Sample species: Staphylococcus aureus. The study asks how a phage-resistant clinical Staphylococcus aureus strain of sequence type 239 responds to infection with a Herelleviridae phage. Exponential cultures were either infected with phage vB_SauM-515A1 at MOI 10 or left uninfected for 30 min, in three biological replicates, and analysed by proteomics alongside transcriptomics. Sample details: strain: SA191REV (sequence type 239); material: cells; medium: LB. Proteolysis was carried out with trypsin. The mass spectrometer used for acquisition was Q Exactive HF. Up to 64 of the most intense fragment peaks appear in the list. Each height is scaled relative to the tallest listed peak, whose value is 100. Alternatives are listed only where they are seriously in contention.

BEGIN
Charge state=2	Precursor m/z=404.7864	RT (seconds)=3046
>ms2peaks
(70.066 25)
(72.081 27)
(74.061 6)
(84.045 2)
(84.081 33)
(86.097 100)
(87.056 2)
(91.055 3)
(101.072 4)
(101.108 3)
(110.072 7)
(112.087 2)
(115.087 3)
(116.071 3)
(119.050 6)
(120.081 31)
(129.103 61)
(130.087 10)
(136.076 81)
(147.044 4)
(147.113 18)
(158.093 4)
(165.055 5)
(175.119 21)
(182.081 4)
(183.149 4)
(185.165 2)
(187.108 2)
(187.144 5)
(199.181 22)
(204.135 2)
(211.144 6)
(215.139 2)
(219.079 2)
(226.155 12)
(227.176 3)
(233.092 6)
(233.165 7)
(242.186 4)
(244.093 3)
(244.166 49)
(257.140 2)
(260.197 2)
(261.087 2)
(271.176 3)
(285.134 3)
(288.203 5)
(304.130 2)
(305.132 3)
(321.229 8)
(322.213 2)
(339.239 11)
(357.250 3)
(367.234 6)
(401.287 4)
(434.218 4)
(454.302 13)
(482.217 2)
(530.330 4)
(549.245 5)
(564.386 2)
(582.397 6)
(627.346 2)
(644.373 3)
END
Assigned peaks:
147.113,y1 +K
244.166,y2 +P
454.302,y4 +LP
242.186,b2 +LK
129.103,y1-18
130.087,y1-17
226.155,y2-18
70.066,imm(P)
84.081,imm(K-17)
86.097,imm(L/I)
101.108,imm(K)
Sequence: LKILPPK
Probability correct: 0.70
Close rivals: LKIPLPK (prob. 0.15)
Precursor neutral mass: 807.558 Da